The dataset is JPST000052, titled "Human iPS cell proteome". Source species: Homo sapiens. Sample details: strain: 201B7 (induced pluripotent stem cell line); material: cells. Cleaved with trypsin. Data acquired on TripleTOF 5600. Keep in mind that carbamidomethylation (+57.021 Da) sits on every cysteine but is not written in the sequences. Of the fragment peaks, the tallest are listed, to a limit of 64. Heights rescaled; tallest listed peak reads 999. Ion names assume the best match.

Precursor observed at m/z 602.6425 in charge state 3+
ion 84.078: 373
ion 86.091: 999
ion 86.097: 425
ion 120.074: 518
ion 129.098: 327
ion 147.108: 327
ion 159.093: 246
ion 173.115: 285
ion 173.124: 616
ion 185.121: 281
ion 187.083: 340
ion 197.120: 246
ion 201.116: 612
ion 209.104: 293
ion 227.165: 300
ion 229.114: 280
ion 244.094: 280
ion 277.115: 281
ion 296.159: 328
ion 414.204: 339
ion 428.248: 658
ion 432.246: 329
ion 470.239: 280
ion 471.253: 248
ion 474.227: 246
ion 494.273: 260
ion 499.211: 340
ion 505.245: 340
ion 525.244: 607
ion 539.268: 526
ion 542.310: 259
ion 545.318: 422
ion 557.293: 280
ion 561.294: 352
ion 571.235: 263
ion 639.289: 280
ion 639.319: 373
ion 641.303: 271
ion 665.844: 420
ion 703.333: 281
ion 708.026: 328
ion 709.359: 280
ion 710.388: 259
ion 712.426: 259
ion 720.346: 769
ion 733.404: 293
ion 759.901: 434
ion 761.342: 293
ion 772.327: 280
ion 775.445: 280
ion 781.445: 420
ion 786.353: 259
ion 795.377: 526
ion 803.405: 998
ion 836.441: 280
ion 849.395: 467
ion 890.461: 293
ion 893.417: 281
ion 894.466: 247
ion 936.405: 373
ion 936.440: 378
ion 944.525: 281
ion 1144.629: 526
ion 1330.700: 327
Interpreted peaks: 432.246 -> y4; 545.318 -> y5; 781.445 -> y7; 944.525 -> y8; 1144.629 -> y10; 1330.700 -> y12; 665.844 -> y12(2+); 709.359 -> y13(2+); 759.901 -> y14(2+); 803.405 -> y15(2+); 173.124 -> a2; 86.097 -> immonium L/I
Hits:
1. SLSTSGESLYHVLGLDK: 0.99
Modified residues: none
Intensity explained: 23%
Bond coverage: 9 of 16
From protein: DnaJ homolog subfamily C member 5 (DNAJC5, Q9H3Z4)
Position in protein: 8-24
Taxon: Homo sapiens
Precursor neutral mass: 1804.906 Da
Order taken from the database: S1-L2, G6-E7, S8-L9, H11-V12, G14-K17